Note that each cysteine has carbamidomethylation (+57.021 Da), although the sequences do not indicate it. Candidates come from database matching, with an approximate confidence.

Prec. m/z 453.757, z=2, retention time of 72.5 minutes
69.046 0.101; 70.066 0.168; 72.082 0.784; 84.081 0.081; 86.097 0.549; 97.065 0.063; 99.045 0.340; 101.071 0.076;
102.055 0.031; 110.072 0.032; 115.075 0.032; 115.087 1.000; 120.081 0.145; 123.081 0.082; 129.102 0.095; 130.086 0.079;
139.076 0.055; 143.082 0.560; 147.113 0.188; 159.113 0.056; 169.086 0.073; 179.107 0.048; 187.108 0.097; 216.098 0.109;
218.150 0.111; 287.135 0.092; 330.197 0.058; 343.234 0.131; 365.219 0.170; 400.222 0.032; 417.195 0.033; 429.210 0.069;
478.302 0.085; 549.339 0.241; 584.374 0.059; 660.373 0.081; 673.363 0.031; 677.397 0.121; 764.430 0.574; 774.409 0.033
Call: [Carbamyl]-VSQALFAK
Confidence: confident
Other candidates: none in contention
Modifications: carbamylation on the N-terminus
Share of listed intensity explained: 78%
Cleavages seen: 7 of 7
Residues the ladder does not order: none
Fragment ions: 115.087 a1; 72.082 imm(V); 764.430 y7; 143.082 b1; 86.097 imm(L/I); 549.339 y5; 147.113 y1; 365.219 y3; 120.081 imm(F); 677.397 y6; 218.150 y2; 216.098 internal SQ; 129.102 y1-H2O; 287.135 internal SQA; 478.302 y4; 660.373 y6-NH3; 84.081 imm(K-NH3); 130.086 y1-NH3; 101.071 imm(Q); 429.210 b4; 400.222 internal SQAL

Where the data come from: This one is from Homo sapiens. Enzyme used for proteolysis: trypsin. These are HCD spectra.